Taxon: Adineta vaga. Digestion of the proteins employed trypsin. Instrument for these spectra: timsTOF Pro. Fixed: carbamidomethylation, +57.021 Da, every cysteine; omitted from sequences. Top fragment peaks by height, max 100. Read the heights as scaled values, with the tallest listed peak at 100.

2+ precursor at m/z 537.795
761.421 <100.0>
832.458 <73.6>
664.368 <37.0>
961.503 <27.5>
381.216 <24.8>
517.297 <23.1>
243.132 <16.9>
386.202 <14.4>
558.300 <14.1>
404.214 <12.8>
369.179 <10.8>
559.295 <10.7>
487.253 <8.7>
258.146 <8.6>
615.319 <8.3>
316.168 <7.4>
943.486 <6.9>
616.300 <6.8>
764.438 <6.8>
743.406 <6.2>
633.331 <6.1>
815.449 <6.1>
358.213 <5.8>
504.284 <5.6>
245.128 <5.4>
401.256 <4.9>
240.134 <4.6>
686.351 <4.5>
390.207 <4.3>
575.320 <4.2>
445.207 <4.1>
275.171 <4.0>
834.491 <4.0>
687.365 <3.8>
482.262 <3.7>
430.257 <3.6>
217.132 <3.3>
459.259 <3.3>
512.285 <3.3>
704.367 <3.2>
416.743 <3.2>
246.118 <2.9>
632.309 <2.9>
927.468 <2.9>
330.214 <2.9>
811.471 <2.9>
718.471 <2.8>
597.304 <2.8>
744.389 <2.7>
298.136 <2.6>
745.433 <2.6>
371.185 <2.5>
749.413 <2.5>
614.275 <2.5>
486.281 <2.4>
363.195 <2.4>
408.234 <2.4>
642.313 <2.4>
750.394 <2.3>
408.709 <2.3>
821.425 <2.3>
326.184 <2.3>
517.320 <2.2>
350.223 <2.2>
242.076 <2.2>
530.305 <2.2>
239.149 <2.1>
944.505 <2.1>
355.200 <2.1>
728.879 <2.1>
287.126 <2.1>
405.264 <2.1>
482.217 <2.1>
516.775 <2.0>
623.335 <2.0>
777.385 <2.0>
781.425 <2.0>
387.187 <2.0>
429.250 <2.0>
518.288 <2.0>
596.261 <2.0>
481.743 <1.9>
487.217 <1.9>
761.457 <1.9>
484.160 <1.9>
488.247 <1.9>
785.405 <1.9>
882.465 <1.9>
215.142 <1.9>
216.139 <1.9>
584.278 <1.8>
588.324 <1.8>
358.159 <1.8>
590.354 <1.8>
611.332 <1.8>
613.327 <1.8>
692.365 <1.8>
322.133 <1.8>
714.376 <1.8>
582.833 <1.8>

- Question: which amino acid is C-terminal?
  Lysine (K)

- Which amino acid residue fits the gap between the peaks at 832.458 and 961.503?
  The match is glutamate (E): gap 129.045, residue mass 129.043.

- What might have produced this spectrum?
  IEAPFIEQK
Match probability: 0.99
Not ruled out: none close

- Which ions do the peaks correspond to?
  [(215.142, "a2"), (217.132, "internal-PF-CO"), (243.132, "b2"), (245.128, "internal-PF"), (258.146, "y2-NH3"), (275.171, "y2"), (316.168, "internal-APF"), (358.213, "internal-PFI"), (381.216, "y6 2+"), (386.202, "y3-H2O"), (387.187, "y3-NH3"), (404.214, "y3"), (429.250, "internal-APFI"), (445.207, "internal-EAPF"), (487.253, "internal-PFIE"), (517.297, "y4"), (558.300, "b5"), (615.319, "internal-PFIEQ"), (664.368, "y5"), (743.406, "y6-H2O"), (744.389, "y6-NH3"), (761.421, "y6"), (832.458, "y7"), (943.486, "y8-H2O"), (961.503, "y8")]

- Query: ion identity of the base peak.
  Assignment for m/z 761.421: y6, i.e. the last 6 residues (PFIEQK), charge 1+.

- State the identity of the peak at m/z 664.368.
  The peak at m/z 664.368 belongs to y5, i.e. the last 5 residues (FIEQK), charge 1+.